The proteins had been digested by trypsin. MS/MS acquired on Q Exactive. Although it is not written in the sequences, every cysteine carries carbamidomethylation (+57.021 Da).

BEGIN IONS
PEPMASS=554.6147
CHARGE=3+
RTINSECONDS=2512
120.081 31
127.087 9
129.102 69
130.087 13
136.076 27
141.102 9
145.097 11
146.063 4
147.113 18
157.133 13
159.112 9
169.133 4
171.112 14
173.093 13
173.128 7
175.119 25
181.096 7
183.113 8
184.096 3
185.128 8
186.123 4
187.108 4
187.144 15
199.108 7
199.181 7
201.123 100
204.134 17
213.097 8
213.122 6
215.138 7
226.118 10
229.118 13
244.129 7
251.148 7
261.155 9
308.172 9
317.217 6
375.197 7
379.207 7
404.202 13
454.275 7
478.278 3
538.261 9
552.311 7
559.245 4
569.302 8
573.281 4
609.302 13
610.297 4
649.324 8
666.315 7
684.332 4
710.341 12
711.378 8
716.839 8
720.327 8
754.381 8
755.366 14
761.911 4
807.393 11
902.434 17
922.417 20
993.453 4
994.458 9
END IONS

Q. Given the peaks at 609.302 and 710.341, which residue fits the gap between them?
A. The gap is 101.039, which matches threonine (T), residue mass 101.048.

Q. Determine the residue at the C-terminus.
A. K = lysine.

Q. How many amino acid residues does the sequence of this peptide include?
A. Residues: 16.

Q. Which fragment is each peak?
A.
147.113: y1
204.134: y2
261.155: y3
375.197: y4
538.261: y5
609.302: y6
710.341: y7
807.393: y8
404.202: y8^2
171.112: b2
308.172: b3
379.207: b4
478.278: b5
754.381: b7
129.102: y1-18
130.087: y1-17
186.123: y2-18
187.108: y2-17
244.129: y3-17
120.081: immonium F
136.076: immonium Y

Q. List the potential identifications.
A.
1) IGHAVFETPTAYNGGK | almost certain